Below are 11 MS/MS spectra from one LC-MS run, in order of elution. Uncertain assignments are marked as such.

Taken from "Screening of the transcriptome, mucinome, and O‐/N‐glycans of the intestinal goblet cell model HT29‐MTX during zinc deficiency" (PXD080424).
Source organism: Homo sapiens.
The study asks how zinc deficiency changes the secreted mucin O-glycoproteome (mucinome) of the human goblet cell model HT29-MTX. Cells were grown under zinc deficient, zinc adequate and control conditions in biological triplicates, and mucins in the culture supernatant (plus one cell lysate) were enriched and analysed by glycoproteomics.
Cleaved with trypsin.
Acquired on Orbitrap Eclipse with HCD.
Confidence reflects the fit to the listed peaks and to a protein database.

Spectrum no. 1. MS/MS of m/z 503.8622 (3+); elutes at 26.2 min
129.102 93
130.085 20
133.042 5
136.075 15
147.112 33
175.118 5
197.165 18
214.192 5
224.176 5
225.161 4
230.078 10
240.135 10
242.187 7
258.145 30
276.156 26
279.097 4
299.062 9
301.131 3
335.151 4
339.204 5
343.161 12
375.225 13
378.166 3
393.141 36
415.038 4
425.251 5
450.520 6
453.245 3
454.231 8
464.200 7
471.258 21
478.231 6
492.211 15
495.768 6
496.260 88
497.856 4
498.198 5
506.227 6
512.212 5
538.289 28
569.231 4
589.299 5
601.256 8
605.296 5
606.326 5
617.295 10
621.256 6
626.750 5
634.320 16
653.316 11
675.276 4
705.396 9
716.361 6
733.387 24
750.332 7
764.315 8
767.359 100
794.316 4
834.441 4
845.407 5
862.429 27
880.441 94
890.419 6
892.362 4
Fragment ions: [(175.118, "y1+"), (335.151, "y2+"), (464.200, "y3+"), (601.256, "y4+"), (301.131, "y4++"), (764.315, "y5+"), (892.362, "y6+"), (512.212, "y7++"), (569.231, "y8++"), (626.750, "y9++"), (675.276, "y10++"), (450.520, "y10+++"), (133.042, "a1+"), (497.856, "parent-H2O+++"), (136.075, "Y immonium")]
Likeliest peptide: C(cam)PN(deam)NMQYHEC(cam)R
Match probability: 75%
Other contenders: C(cam)PNN(deam)MQYHEC(cam)R (15%)

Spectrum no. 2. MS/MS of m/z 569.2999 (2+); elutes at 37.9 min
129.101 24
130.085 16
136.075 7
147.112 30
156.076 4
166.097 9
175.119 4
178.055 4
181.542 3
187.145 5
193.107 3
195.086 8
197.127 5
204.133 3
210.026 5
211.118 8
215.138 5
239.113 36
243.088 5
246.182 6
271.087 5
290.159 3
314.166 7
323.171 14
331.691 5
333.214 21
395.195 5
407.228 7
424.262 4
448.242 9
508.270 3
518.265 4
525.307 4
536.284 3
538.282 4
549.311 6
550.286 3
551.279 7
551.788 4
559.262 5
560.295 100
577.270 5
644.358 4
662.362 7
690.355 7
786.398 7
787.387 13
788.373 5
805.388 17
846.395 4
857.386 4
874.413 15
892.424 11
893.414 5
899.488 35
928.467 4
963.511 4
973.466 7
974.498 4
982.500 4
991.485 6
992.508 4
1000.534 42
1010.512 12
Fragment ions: [(147.112, "y1+"), (246.182, "y2+"), (333.214, "y3+"), (448.242, "y4+"), (786.398, "y7+"), (899.488, "y8+"), (1000.534, "y9+"), (239.113, "b2+"), (577.270, "b5+"), (690.355, "b6+"), (805.388, "b7+"), (892.424, "b8+"), (991.485, "b9+"), (129.101, "y1-H2O+"), (130.085, "y1-NH3+"), (559.262, "b5-H2O+"), (787.387, "b7-H2O+"), (788.373, "b7-NH3+"), (874.413, "b8-H2O+"), (973.466, "b9-H2O+"), (211.118, "a2+"), (662.362, "a6+"), (560.295, "parent-H2O++"), (187.145, "internal TL-CO"), (197.127, "internal TL-H2O"), (215.138, "internal TL")]
Likeliest peptide: HTLN(-nh3)QIDSVK
Match probability: 50%
Other contenders: HTLNQ(-nh3)IDSVK (25%)

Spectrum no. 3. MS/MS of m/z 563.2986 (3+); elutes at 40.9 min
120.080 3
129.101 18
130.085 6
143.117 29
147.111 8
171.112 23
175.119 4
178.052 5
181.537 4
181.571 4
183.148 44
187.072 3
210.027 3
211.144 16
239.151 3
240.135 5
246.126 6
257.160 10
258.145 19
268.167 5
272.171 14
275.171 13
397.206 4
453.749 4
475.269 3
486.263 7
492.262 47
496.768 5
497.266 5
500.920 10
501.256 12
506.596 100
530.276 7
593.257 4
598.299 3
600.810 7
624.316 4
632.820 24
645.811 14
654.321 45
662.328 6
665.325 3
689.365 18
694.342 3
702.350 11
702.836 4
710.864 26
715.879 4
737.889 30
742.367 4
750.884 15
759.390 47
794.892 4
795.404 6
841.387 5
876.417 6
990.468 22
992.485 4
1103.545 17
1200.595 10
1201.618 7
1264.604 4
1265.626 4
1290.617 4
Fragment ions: [(147.111, "y1+"), (275.171, "y2+"), (689.365, "y6+"), (496.768, "y8++"), (654.321, "y11++"), (710.864, "y12++"), (759.390, "y13++"), (506.596, "y13+++"), (794.892, "y14++"), (530.276, "y14+++"), (171.112, "b2+"), (268.167, "b3+"), (129.101, "y1-H2O+"), (130.085, "y1-NH3+"), (257.160, "y2-H2O+"), (258.145, "y2-NH3+"), (486.263, "y4-NH3+"), (1103.545, "y9-H2O+"), (1290.617, "y11-NH3+"), (645.811, "y11-NH3++"), (702.350, "y12-NH3++"), (750.884, "y13-NH3++"), (143.117, "a2+"), (397.206, "internal PLGE"), (120.080, "F immonium"), (497.266, "y8++ iso1")]
Likeliest peptide: VAPLGEEFREGAR(cit)QK
Match probability: 85%
Mods: citrullination on R13 | Stretches of unproven order: G5-E7, F8-R9, E10-R13

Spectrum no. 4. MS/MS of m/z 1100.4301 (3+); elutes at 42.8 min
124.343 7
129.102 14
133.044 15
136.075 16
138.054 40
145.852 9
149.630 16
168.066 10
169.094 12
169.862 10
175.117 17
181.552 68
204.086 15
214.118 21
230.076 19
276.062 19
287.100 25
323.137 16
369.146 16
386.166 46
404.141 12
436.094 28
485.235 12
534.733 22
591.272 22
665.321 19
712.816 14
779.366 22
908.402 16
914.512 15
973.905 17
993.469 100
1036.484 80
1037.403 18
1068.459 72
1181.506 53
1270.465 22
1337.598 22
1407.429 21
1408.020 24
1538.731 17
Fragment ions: [(665.321, "y5+"), (779.366, "y6+"), (908.402, "y7+"), (1068.459, "y8+"), (534.733, "y8++"), (1181.506, "y9+"), (591.272, "y9++"), (1337.598, "y11+"), (712.816, "y12++"), (973.905, "y16++"), (1270.465, "y21++"), (1408.020, "y23++"), (214.118, "b2+"), (386.166, "b4+"), (485.235, "b5+"), (129.102, "y1-H2O+"), (369.146, "b4-NH3+"), (230.076, "internal ND"), (276.062, "internal C(cam)D"), (287.100, "internal NDG"), (436.094, "internal C(cam)DC(cam)"), (133.044, "C(cam) immonium"), (136.075, "Y immonium")]
Likeliest peptide: VNDGVC(cam)DC(cam)C(cam)DGTDEYN(deam)SGVIC(cam)ENTC(cam)KEK
Match probability: 75%
Other contenders: VNDGVC(cam)DC(cam)C(cam)DGTDEYNSGVIC(cam)ENTC(cam)KEK selected as M+1 (5%)

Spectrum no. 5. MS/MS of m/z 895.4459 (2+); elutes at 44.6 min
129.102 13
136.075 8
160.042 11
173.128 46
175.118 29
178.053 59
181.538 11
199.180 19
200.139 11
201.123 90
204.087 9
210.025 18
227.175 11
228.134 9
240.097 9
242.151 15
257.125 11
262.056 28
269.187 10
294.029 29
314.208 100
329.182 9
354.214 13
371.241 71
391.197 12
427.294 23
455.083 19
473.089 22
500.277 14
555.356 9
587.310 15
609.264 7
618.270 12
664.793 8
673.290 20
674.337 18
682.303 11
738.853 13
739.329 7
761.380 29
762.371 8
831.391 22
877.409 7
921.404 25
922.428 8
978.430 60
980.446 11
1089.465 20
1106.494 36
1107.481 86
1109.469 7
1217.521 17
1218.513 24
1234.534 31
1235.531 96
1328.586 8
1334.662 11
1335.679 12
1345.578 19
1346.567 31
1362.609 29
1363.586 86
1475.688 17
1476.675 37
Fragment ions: [(175.118, "y1+"), (371.241, "y3+"), (500.277, "y4+"), (587.310, "y5+"), (674.337, "y6+"), (761.380, "y7+"), (921.404, "y8+"), (978.430, "y9+"), (1106.494, "y10+"), (1235.531, "y11+"), (618.270, "y11++"), (1363.586, "y12+"), (682.303, "y12++"), (1476.675, "y13+"), (738.853, "y13++"), (201.123, "b2+"), (314.208, "b3+"), (427.294, "b4+"), (555.356, "b5+"), (354.214, "y3-NH3+"), (1089.465, "y10-NH3+"), (1217.521, "y11-H2O+"), (1218.513, "y11-NH3+"), (609.264, "y11-H2O++"), (1345.578, "y12-H2O+"), (1346.567, "y12-NH3+"), (673.290, "y12-H2O++"), (173.128, "a2+"), (199.180, "internal LI-CO"), (227.175, "internal LI"), (242.151, "internal IQ")]
Likeliest peptide: SLIIQQ(deam)QGC(cam)SSSEPVR
Match probability: 55%
Other contenders: SLIIQQQ(deam)GC(cam)SSSEPVR (45%)

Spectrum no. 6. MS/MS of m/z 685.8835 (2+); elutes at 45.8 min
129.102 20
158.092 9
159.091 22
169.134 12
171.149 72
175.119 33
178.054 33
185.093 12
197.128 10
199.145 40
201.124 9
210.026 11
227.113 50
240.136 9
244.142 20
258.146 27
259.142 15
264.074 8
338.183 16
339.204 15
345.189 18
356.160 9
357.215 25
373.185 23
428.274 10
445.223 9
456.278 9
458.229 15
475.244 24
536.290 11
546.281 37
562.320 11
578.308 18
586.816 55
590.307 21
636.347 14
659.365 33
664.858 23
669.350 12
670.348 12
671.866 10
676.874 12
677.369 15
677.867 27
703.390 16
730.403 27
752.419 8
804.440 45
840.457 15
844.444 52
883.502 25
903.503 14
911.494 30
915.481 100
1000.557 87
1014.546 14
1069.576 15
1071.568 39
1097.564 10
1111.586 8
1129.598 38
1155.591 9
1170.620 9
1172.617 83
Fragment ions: [(338.183, "y2+"), (475.244, "y3+"), (546.281, "y4+"), (659.365, "y5+"), (730.403, "y6+"), (844.444, "y7+"), (915.481, "y8+"), (1014.546, "y9+"), (1071.568, "y10+"), (536.290, "y10++"), (1172.617, "y11+"), (586.816, "y11++"), (636.347, "y12++"), (199.145, "b2+"), (357.215, "b4+"), (456.278, "b5+"), (1155.591, "y11-NH3+"), (578.308, "y11-NH3++"), (339.204, "b4-H2O+"), (171.149, "a2+"), (676.874, "parent-H2O++"), (677.369, "parent-NH3++"), (201.124, "internal VT"), (240.136, "internal VTG-H2O"), (258.146, "internal VTG")]
Likeliest peptide: VVTGVANALAHRY
Match probability: 99%
Mods: none | Specificity: one end was not made by the enzyme | Stretches of unproven order: R12-Y13

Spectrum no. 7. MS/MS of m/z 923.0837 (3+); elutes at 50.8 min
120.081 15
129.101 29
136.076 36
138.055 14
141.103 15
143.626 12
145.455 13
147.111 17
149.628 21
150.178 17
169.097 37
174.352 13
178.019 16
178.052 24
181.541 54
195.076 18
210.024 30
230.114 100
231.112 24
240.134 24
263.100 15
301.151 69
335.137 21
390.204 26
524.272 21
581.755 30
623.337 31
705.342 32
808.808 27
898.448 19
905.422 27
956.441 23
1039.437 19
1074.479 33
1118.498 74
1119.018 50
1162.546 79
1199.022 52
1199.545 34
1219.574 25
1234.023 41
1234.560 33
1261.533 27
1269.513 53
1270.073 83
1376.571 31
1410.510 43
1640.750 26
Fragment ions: [(147.111, "y1+"), (390.204, "y3+"), (705.342, "y6+"), (1162.546, "y10+"), (956.441, "y16++"), (1118.498, "y19++"), (1234.023, "y21++"), (230.114, "b2+"), (301.151, "b3+"), (129.101, "y1-H2O+"), (120.081, "F immonium")]
Likeliest peptide: TQAAC(cam)PNIRN(deam)SFEDPC(cam)SLSVENEK
Match probability: 55%
Other contenders: TQAAC(cam)PN(deam)IRNSFEDPC(cam)SLSVENEK (25%)

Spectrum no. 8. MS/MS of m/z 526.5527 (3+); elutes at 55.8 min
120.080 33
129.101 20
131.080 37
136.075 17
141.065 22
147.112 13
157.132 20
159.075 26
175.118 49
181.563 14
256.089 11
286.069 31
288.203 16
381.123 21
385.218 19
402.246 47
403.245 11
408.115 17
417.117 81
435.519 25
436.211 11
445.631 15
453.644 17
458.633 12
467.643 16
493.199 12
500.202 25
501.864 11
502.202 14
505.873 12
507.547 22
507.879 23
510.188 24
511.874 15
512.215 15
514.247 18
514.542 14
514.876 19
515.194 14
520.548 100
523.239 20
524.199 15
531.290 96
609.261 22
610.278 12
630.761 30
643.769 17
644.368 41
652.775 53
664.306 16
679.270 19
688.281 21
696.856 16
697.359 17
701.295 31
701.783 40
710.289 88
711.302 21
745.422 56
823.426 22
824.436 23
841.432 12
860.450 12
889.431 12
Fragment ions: [(175.118, "y1+"), (288.203, "y2+"), (402.246, "y3+"), (531.290, "y4+"), (644.368, "y5+"), (745.422, "y6+"), (860.450, "y7+"), (609.261, "y10++"), (652.775, "y11++"), (435.519, "y11+++"), (710.289, "y12++"), (507.547, "y13+++"), (159.075, "b2+"), (385.218, "y3-NH3+"), (643.769, "y11-H2O++"), (701.783, "y12-NH3++"), (141.065, "b2-H2O+"), (256.089, "b3-H2O+"), (131.080, "a2+"), (520.548, "parent-H2O+++"), (120.080, "F immonium"), (507.879, "y13+++ iso1")]
Likeliest peptide: GTDSGDFDTLENLR, carrying a calcium ion in place of two protons (+37.947 Da) at an undetermined site
Match probability: 90%

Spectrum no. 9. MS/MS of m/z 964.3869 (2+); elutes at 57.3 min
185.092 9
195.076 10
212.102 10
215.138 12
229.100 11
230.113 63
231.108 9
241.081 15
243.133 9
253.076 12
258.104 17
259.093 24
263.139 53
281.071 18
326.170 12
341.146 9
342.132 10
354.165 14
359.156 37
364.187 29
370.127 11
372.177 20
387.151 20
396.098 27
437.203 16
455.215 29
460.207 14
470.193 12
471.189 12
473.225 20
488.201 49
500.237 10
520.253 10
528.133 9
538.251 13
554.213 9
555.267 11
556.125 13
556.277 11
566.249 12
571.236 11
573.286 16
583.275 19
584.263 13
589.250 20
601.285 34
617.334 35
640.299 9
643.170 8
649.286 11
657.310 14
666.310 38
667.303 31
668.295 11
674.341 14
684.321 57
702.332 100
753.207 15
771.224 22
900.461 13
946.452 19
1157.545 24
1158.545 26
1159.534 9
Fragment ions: [(617.334, "y5+"), (900.461, "y7+"), (1157.545, "y9+"), (281.071, "b2+"), (396.098, "b3+"), (556.125, "b4+"), (643.170, "b5+"), (771.224, "b6+"), (753.207, "b6-H2O+"), (253.076, "a2+"), (528.133, "a4+"), (1158.545, "y9+ iso1")]
Likeliest peptide: C(pyrocam)HDC(cam)SQPC(cam)PWPMIEK
Match probability: 40%

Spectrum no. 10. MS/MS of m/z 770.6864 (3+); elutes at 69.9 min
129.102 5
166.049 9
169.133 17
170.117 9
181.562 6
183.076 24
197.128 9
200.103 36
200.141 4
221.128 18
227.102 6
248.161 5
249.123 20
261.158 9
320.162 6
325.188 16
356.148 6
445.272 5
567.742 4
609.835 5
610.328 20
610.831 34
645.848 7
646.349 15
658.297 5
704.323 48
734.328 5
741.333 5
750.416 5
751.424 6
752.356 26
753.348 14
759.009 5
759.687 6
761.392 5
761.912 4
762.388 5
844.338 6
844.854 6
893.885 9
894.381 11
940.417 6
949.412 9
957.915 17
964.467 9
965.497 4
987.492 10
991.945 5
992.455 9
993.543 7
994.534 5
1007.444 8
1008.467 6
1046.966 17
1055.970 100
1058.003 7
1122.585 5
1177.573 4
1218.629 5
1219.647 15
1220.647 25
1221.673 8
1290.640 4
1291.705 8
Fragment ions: [(261.158, "y3+"), (445.272, "y5+"), (844.338, "y16++"), (893.885, "y17++"), (957.915, "y18++"), (1007.444, "y19++"), (1055.970, "y20++"), (200.103, "b2+"), (129.102, "y1-H2O+"), (949.412, "y18-NH3++"), (1046.966, "y20-H2O++"), (183.076, "b2-NH3+"), (325.188, "internal QPV"), (894.381, "y17++ iso1")]
Likeliest peptide: AQPVQVAEGSEPDGFWEALGGK, carrying a calcium ion in place of two protons (+37.947 Da) at an undetermined site
Match probability: 40%

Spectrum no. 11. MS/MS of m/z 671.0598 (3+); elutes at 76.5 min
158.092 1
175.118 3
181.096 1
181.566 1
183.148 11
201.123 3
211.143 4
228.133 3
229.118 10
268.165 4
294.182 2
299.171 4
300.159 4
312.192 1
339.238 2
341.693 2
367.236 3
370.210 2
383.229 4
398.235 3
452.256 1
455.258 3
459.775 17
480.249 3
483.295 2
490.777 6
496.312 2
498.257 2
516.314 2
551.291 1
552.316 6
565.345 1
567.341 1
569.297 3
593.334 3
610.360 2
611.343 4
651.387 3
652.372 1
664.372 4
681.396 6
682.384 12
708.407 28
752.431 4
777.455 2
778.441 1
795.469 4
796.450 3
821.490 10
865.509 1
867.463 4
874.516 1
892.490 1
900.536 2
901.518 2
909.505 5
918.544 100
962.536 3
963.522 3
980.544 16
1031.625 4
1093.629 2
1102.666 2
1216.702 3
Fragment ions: nothing assigned
Likeliest peptide: unknown